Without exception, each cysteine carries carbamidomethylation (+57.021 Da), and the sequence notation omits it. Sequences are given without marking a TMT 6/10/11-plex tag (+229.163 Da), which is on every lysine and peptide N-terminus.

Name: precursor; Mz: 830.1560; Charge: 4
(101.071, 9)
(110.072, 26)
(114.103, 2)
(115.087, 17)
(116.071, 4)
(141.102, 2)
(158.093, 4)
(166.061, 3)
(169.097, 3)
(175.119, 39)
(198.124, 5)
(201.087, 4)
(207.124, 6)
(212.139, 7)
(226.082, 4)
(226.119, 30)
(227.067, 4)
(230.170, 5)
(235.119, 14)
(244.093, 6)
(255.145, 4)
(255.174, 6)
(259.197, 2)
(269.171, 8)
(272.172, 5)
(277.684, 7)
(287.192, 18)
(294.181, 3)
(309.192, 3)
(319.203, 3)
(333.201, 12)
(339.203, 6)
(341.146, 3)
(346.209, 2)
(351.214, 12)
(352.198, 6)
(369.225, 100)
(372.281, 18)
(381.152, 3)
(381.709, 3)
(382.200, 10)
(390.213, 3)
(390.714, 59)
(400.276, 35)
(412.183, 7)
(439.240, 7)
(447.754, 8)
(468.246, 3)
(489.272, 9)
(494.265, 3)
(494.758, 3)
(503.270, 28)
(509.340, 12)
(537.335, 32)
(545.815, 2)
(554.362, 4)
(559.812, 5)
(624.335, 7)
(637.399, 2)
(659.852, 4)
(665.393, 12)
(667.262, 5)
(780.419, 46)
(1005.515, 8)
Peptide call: GIHQDPQLEAEAGAPHCGTNPQPAQDPPR, 0.90
Mass error: +3.1 ppm | Cleavages seen: 13 of 28 | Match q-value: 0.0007 | Source protein: LIM and calponin homology domains-containing protein 1 (Limch1, Q3UH68) | Taxon: Mus musculus
Explained peaks: Q immonium = 101.071; H immonium = 110.072; internal-AP-28 = 141.102; y_1-17 = 158.093; internal-AP = 169.097; y_1 = 175.119; internal-PQ-28 = 198.124; internal-EA = 201.087; internal-PH-28 = 207.124; internal-PQ = 226.119; intact tag = 230.170; internal-PH = 235.119; internal-QD = 244.093; y_2-17 = 255.145; a_1 = 259.197; b_3(2+) = 269.171; y_2 = 272.172; b_1 = 287.192; b_4(2+) = 333.201; internal-PQL = 339.203; internal-QDP = 341.146; y_3-18 = 351.214; y_3-17 = 352.198; y_3 = 369.225; a_2 = 372.281; internal-HQD = 381.152; b_5-18(2+) = 381.709; b_5-17(2+) = 382.200; b_5(2+) = 390.714; b_2 = 400.276; internal-PAQD = 412.183; b_6(2+) = 439.240; internal-PQLE = 468.246; b_7-18(2+) = 494.265; b_7-17(2+) = 494.758; b_7(2+) = 503.270; a_3 = 509.340; b_3 = 537.335; b_8(2+) = 559.812; b_9(2+) = 624.335; a_4 = 637.399; b_10(2+) = 659.852; b_4 = 665.393; internal-PHCGTN = 667.262; b_5 = 780.419

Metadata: Sample from Mus musculus. Muscle cryosections lysed in SDS, filter-aided digestion with trypsin, TMT10plex labelling, IPG-IEF pH 3.7-4.9 peptide fractionation; nanoLC C18 with DMSO/formic acid gradient, Q Exactive data-dependent top-5 HCD. Sample conditions: strain: C57BL/6 background; material: tibialis anterior muscle; health: mixed: healthy and Duchenne muscular dystrophy models; time: 16 weeks of age; multiplexed genotypes: wild type, mdx, mdx52 (3 mice each); fraction: IEF fraction 63. Proteolytic enzyme: trypsin. Measured on Q Exactive (HCD).